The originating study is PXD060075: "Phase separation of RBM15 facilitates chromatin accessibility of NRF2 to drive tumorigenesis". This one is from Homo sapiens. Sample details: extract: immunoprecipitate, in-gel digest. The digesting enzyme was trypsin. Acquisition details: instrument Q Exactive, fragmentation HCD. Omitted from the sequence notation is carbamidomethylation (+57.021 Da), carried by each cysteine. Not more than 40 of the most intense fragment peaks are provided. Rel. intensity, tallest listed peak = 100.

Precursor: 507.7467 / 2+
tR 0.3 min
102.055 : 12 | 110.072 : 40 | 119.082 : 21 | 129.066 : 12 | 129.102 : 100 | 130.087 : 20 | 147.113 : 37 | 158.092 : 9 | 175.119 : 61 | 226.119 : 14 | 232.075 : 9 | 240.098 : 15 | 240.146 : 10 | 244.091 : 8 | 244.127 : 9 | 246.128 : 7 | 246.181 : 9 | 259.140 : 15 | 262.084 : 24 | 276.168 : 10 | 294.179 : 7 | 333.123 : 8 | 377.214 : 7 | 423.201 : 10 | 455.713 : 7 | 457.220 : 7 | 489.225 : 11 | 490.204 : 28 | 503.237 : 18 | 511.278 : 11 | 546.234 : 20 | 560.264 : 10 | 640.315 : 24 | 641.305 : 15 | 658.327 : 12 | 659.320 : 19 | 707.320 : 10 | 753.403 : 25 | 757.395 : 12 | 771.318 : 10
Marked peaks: 175.12 [y1], 511.28 [y4], 640.32 [y5], 753.40 [y6], 457.22 [y7++], 262.08 [b2], 158.09 [y1-NH3], 102.06 [immonium E], 110.07 [immonium H]
Best candidate: TCIEAHQR - highly likely, 90%
Elemental formula: C40H67N15O14S; Error: +7.5 ppm; Explained intensity: 30%; Species: Homo sapiens